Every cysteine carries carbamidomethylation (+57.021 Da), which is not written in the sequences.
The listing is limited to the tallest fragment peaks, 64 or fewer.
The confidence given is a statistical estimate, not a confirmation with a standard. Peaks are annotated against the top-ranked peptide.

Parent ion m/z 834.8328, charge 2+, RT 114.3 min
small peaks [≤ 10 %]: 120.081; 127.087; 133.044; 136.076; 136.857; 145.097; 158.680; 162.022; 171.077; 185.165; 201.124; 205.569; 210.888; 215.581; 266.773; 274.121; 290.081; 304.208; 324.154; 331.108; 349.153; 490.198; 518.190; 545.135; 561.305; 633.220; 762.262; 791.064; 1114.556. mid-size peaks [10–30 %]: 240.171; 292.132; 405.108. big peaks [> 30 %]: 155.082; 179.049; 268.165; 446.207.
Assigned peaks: y1 (179.049); y2 (292.132); y3 (349.153); y4 (446.207); b2 (290.081); b3 (405.108); b4 (518.190); b5 (633.220); b6 (762.262); y2-H2O (274.121); a1 (133.044); a4 (490.198); internal PG-CO (127.087); internal PG (155.082); internal IPG (268.165)
Best hit: CEDIDECSTIPGIC
Match probability: 0.99
Competing matches: -
Modified residues: only the fixed ones; Molecular formula: C65H105N17O28S3; Error: +2.0 ppm; Bond coverage: 9 of 13; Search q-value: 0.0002; From protein: Fibrillin-1 (FBN1, P35555); Residues: 286-299; Organism: Homo sapiens; Order taken from the database: C1-E2, C7-I10

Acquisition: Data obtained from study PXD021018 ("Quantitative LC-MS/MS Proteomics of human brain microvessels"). Source species: Homo sapiens. Digested with trypsin. Spectra were acquired by HCD fragmentation; the instrument was Q Exactive HF.